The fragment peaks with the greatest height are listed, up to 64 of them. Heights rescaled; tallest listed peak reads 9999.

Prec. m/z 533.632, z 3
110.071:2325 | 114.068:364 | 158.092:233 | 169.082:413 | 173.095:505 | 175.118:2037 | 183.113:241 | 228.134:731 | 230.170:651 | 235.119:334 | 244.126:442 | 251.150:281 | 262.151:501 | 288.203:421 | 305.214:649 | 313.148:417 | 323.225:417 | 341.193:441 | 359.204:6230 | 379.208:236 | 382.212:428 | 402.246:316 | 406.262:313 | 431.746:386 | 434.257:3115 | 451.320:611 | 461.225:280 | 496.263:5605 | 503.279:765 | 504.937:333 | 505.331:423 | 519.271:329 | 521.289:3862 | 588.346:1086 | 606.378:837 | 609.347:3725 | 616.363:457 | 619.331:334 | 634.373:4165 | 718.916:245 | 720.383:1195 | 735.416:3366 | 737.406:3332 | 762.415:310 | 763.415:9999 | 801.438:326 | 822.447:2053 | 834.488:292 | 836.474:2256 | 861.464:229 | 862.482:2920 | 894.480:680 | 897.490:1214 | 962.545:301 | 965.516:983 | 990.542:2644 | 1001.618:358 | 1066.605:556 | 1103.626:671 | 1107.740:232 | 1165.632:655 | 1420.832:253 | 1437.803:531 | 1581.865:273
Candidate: (+304.21)-ESLEVQIHPSR [0.99]
Calculated monoisotopic mass: 1597.8749 Da
Matched intensity: 81%
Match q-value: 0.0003
Protein's organism: Mus musculus
Measured neutral mass: 1597.874 Da
Stretches of unproven order: none
What each peak is: 175.12 -> y1, 262.15 -> y2, 359.20 -> y3, 496.26 -> y4, 609.35 -> y5, 737.41 -> y6, 836.47 -> y7, 965.52 -> y8, 1165.63 -> y10, 434.26 -> b1, 521.29 -> b2, 634.37 -> b3, 763.42 -> b4, 862.48 -> b5, 990.54 -> b6, 1103.63 -> b7, 158.09 -> y1-NH3, 341.19 -> y3-H2O, 720.38 -> y6-NH3, 503.28 -> b2-H2O, 616.36 -> b3-H2O, 406.26 -> a1, 606.38 -> a3, 735.42 -> a4, 834.49 -> a5, 962.55 -> a6, 228.13 -> internal VQ, 235.12 -> internal HP, 251.15 -> internal IH, 379.21 -> internal QIH, 110.07 -> imm. H, 305.21 -> whole tag

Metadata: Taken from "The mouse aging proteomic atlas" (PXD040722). The sample was obtained from Mus musculus. The sample: strain: C57BL/6J; genotype: wild type; mixed in run: ages 6, 15, 24 and 30 months. Protease for the digest: trypsin. Data acquired on Orbitrap Fusion Lumos.